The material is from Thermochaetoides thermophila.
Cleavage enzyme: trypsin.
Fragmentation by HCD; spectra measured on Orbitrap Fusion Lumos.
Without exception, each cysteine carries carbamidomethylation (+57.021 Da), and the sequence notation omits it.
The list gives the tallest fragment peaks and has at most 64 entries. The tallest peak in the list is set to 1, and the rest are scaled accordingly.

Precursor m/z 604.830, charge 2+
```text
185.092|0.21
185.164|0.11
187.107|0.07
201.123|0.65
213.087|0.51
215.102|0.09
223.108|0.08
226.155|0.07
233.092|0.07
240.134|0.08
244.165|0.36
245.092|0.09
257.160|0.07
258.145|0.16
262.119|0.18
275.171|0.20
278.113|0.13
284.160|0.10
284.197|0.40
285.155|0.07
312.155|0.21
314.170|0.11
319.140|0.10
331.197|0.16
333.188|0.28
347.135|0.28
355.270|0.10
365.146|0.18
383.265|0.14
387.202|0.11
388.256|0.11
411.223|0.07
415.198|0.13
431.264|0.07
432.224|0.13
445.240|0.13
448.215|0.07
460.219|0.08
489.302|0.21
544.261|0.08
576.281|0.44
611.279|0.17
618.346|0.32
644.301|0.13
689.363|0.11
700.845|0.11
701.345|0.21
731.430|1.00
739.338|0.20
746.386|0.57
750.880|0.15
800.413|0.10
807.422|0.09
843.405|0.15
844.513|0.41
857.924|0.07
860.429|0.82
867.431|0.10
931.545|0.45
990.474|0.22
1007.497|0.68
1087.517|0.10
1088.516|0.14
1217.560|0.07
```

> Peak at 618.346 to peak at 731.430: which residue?
The gap equals 113.084 and corresponds to leucine or isoleucine (L/I), which has a residue mass of 113.084.

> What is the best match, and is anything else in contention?
GGYSILETLQK, very strong, 99%

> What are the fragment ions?
257.16 -> y2-H2O, 258.15 -> y2-NH3, 275.17 -> y2, 278.11 -> b3, 347.14 -> b4-H2O, 365.15 -> b4, 388.26 -> y3, 460.22 -> b5-H2O, 489.30 -> y4, 618.35 -> y5, 731.43 -> y6, 844.51 -> y7, 931.55 -> y8
Apparently also in the isolation window: SLFNGLMNSPK, 2+, precursor 604.31. Ions: 201.12 -> b2, 244.17 -> y2, 331.20 -> y3, 445.24 -> y4, 576.28 -> y5, 689.36 -> y6, 746.39 -> y7, 860.43 -> y8, 1007.50 -> y9